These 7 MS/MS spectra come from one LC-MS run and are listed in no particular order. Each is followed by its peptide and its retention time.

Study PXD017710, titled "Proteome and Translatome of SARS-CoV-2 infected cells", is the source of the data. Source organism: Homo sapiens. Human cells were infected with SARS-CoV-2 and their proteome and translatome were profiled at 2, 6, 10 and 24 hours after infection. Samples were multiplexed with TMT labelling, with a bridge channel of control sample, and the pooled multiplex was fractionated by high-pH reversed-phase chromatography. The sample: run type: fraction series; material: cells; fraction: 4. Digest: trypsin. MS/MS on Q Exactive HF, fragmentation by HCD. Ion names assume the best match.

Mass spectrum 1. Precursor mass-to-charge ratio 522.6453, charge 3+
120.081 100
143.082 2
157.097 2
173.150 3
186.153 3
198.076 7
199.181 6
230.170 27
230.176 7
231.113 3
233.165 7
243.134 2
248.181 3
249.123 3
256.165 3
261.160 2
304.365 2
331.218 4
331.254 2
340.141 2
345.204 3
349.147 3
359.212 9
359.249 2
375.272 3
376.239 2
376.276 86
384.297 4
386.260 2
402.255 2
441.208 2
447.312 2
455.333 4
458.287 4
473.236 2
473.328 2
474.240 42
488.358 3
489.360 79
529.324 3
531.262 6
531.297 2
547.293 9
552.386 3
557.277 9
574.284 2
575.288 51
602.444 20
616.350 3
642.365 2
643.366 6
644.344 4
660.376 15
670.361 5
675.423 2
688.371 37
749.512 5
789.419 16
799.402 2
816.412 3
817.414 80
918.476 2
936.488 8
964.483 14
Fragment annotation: y1 +K(tmt) (376.276), y2 +I (489.360), y3 +L (602.444), y4 +F (749.512), b1 +(tmt)-E (359.212), b2 +D (474.240), b3 +T (575.288), b4 +L (688.371), b5 +Q(deam) (817.414), b6 +F (964.483), y1-NH3 (359.249), b3-H2O (557.277), b4-H2O (670.361), b5-H2O (799.402), a1 (331.218), a3 (547.293), a4 (660.376), a5 (789.419), a6 (936.488), FL-CO internal (233.165), LQ(deam) internal (243.134), FL internal (261.160), imm. F (120.081), whole tag (230.170)
Rank 1: (tmt)-EDTLQ(deam)FLIK(tmt)
Posterior probability: 99%
Recorded at 117.5 min

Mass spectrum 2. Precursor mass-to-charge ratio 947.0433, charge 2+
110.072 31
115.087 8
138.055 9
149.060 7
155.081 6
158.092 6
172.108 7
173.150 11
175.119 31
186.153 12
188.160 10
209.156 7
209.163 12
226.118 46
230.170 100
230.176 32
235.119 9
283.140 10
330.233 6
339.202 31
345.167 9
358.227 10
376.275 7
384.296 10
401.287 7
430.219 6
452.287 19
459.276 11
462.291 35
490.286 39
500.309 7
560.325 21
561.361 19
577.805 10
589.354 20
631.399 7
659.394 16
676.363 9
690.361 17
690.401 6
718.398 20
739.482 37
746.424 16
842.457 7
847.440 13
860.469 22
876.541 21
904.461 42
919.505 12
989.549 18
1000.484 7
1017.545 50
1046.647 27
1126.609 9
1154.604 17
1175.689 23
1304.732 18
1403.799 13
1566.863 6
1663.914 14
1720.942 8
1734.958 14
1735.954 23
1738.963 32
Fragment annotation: y1 +R (175.119), y3 +II (401.287), y6 +PQI (739.482), y7 +H (876.541), y9 +GL (1046.647), y10 +E (1175.689), y11 +E (1304.732), y12 +V (1403.799), y13 +Y (1566.863), b2 +(tmt)-PY (490.286), b3 +V (589.354), b4 +E (718.398), b5 +E (847.440), b6 +G (904.461), b7 +L (1017.545), b8 +H (1154.604), b8²⁺ (577.805), b10²⁺ +PQ (690.361), y1-NH3 (158.092), a2 (462.291), a3 (561.361), a4 (690.401), a7 (989.549), a8 (1126.609), PQ internal (226.118), HP internal (235.119), PQI internal (339.202), PQII internal (452.287), imm. H (110.072), whole tag (230.170)
Rank 1: (tmt)-PYVEEGLHPQIIIR
Posterior probability: 99%
Recorded at 82.4 min

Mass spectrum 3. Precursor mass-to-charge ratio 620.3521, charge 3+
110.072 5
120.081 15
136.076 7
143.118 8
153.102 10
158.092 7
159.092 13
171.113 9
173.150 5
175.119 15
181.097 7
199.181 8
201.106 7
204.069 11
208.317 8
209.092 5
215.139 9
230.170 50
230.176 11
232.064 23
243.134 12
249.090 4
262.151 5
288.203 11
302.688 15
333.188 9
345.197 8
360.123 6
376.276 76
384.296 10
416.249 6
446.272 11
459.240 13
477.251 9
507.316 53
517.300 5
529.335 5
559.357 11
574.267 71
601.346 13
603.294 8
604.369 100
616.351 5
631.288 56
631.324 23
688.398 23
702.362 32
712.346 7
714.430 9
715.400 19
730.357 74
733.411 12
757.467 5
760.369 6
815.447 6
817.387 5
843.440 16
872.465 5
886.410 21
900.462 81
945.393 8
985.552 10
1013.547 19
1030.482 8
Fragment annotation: y1 +K(tmt) (376.276), y2 +M (507.316), y3 +P (604.369), y3²⁺ (302.688), y4 +E (733.411), b1 +(tmt)-D (345.197), b2 +N (459.240), b3 +N(deam) (574.267), b4 +G (631.288), b5 +V (730.357), b6 +I (843.440), b7 +G (900.462), b8 +L (1013.547), y4-H2O (715.400), b5-H2O (712.346), a4 (603.294), a5 (702.362), a6 (815.447), a7 (872.465), a8 (985.552), IG-CO internal (143.118), IG internal (171.113), LE-CO internal (215.139), LE internal (243.134), whole tag (230.170)
Rank 1: (tmt)-DNN(deam)GVIGLLEPMK(tmt)
Posterior probability: 99%
Recorded at 117.2 min

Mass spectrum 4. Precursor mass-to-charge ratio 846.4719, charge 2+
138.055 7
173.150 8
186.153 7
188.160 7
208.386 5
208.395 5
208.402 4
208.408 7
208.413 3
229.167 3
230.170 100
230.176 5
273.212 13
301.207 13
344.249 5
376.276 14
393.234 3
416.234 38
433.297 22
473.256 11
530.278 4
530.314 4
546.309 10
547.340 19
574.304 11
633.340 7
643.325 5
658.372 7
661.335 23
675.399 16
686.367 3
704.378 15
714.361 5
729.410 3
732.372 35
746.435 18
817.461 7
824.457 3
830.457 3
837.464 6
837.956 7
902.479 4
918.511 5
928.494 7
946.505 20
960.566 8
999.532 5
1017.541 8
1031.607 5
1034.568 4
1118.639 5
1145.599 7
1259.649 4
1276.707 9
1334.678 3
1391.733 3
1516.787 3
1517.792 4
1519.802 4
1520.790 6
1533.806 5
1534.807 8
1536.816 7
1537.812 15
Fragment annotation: y1 +K(tmt) (376.276), y2 +G (433.297), y3 +N (547.340), y4 +Q (675.399), y5 +A (746.435), y7 +LT (960.566), y8 +A (1031.607), y9 +S (1118.639), y11 +GT (1276.707), y12 +N(deam) (1391.733), b1 +(tmt)-A (301.207), b2 +N(deam) (416.234), b3 +G (473.256), b4 +T (574.304), b5 +S (661.335), b6 +A (732.372), b8 +LT (946.505), b9 +A (1017.541), b10 +Q (1145.599), b11 +N (1259.649), y3-NH3 (530.314), y4-NH3 (658.372), y5-NH3 (729.410), y6-NH3 (830.457), b5-H2O (643.325), b6-H2O (714.361), b8-H2O (928.494), b9-H2O (999.532), a1 (273.212), a4 (546.309), a5 (633.340), a6 (704.378), a8 (918.511), p-H2O²⁺ (837.464), p-NH3²⁺ (837.956), whole tag (230.170)
Rank 1: (tmt)-AN(deam)GTSALTAQNGK(tmt)
Posterior probability: 99%
Recorded at 34.2 min

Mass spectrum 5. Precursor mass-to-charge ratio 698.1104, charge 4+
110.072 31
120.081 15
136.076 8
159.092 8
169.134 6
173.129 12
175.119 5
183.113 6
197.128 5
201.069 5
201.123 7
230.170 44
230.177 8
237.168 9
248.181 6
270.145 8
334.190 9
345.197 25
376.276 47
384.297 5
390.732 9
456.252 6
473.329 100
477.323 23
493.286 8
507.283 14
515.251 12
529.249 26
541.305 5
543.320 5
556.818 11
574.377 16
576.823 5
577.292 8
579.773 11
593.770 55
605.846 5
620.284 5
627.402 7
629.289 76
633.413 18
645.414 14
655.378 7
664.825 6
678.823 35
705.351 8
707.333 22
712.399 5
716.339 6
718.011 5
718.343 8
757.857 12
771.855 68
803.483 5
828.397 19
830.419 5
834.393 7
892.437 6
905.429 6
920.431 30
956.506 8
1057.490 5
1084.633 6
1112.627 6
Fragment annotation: y1 +K(tmt) (376.276), y2 +P (473.329), y2²⁺ (237.168), y3 +T (574.377), y4 +A (645.414), y6 +SA (803.483), b1 +(tmt)-N(deam) (345.197), b5 (716.339), b7 +GF (920.431), b8 +H (1057.490), b8²⁺ (529.249), b9²⁺ +E (593.770), b10²⁺ +A (629.289), b11²⁺ +V (678.823), b12²⁺ +G (707.333), b13²⁺ +E (771.855), b14²⁺ +I (828.397), y4-H2O (627.402), b10-H2O²⁺ (620.284), a7 (892.437), SL-CO internal (173.129), SL-H2O internal (183.113), SL internal (201.123), ATP internal (270.145), imm. H (110.072), imm. F (120.081), whole tag (230.170)
Rank 1: (tmt)-N(deam)GANEGFHEAVGEIMSLSAATPK(tmt)
Posterior probability: 98%
Recorded at 125.2 min

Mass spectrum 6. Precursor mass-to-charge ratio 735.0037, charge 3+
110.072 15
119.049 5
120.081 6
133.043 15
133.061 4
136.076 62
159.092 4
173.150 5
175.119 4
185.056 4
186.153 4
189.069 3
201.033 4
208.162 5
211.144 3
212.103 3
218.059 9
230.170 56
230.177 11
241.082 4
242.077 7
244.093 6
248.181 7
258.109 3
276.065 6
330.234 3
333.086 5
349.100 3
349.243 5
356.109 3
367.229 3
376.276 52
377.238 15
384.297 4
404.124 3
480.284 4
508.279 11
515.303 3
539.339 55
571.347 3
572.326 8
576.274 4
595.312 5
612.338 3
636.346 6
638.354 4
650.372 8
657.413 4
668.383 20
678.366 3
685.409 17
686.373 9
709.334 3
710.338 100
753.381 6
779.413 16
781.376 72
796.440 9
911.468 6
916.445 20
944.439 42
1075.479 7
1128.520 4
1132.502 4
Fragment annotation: y1 +K(tmt) (376.276), y2 +Y (539.339), y3 +E (668.383), y4 +Q (796.440), y5 +D (911.468), y7 +GC(cam) (1128.520), b1 +(tmt)-F (377.238), b2 +M (508.279), b3 +S (595.312), b4 +D (710.338), b5 +A (781.376), b6 +Y (944.439), b7 +M (1075.479), b8 +G (1132.502), y3-H2O (650.372), y4-NH3 (779.413), a1 (349.243), a2 (480.284), a5 (753.381), a6 (916.445), MG internal (189.069), GC(cam) internal (218.059), DQ internal (244.093), QE internal (258.109), C(cam)D internal (276.065), GC(cam)D internal (333.086), MGC(cam) internal (349.100), C(cam)DQ internal (404.124), imm. F (120.081), imm. C(cam) (133.043), imm. Y (136.076), whole tag (230.170)
Rank 1: (tmt)-FMSDAYMGC(cam)DQEYK(tmt)
Posterior probability: 99%
Recorded at 85.0 min

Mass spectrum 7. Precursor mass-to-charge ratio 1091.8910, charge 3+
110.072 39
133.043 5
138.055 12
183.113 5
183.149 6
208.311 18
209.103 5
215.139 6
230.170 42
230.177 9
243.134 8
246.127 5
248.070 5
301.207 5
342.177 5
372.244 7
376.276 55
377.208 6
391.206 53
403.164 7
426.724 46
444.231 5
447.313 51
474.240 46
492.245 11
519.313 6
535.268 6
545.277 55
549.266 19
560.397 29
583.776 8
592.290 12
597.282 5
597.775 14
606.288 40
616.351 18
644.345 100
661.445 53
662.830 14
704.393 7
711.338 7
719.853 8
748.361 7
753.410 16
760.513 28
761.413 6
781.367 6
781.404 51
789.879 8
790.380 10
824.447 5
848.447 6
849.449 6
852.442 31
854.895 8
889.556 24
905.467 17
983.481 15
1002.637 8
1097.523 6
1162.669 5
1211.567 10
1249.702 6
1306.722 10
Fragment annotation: y1 +K(tmt) (376.276), y2 +A (447.313), y3 +L (560.397), y4 +T (661.445), y5 +V (760.513), y6 +E (889.556), y7 +L (1002.637), y8 +C(cam) (1162.669), y9 +S (1249.702), y10 +G (1306.722), b2 +(tmt)-ED (474.240), b3 +A (545.277), b4 +V (644.345), b5 +H (781.404), b5²⁺ (391.206), b6 +A (852.442), b6²⁺ (426.724), b7 +M (983.481), b7²⁺ (492.245), b8 +N (1097.523), b8²⁺ (549.266), b9 +N (1211.567), b9²⁺ (606.288), b10²⁺ +L (662.830), b11²⁺ +N (719.853), b12²⁺ +G (748.361), y5-NH3²⁺ (372.244), y9-H2O²⁺ (616.351), b9-H2O²⁺ (597.282), b9-NH3²⁺ (597.775), b11-NH3²⁺ (711.338), b13-H2O²⁺ (789.879), b13-NH3²⁺ (790.380), b14-NH3²⁺ (854.895), a5 (753.410), a6 (824.447), HA internal (209.103), TL internal (215.139), EL internal (243.134), SC(cam) internal (248.070), NNL internal (342.177), C(cam)LE internal (403.164), imm. H (110.072), imm. C(cam) (133.043), whole tag (230.170)
Rank 1: (tmt)-EDAVHAMNNLNGTELEGSC(cam)LEVTLAK(tmt)
Posterior probability: 99%
Recorded at 107.2 min